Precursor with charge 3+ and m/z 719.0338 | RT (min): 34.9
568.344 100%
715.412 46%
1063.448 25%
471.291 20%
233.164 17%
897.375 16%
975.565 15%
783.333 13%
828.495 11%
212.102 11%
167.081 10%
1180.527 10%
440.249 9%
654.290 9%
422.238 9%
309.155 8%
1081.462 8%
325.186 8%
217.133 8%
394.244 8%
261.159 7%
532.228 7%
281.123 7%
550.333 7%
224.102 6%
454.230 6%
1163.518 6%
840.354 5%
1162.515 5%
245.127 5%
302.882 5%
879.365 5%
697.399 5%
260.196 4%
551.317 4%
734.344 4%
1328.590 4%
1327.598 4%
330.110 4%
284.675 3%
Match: C(+57.02)PAPN(+0.98)LEGGPSVFIFPPNIK, high, 85%
Modified residues: carbamidomethylation on C1 and deamidation on N5; Formula: C100H151N23O28S; Calculated mass: 2154.0820 Da; Matched intensity: 83%; Cleavages seen: 11 of 19; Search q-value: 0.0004
Peak annotations: 260.196 = y2; 471.291 = y4; 568.344 = y5; 284.675 = y5++; 715.412 = y6; 828.495 = y7; 975.565 = y8; 654.290 = b6; 783.333 = b7; 840.354 = b8; 897.375 = b9; 1081.462 = b11; 1180.527 = b12; 1327.598 = b13; 551.317 = y5-NH3; 879.365 = b9-H2O; 1063.448 = b11-H2O; 1162.515 = b12-H2O; 212.102 = internal PN; 217.133 = internal FP-CO; 233.164 = internal FI-CO; 245.127 = internal FP; 261.159 = internal FI; 309.155 = internal PPN; 325.186 = internal PNI; 422.238 = internal PPNI; 1163.518 = b12-H2O 13C; 1328.590 = b13 13C

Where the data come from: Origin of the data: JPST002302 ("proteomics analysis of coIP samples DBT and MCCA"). Species of origin: Mus musculus. The sample: genotype: wild type; treatment: IgG control pull-down. The digesting enzyme was trypsin. Instrument: Q Exactive; fragmentation: HCD.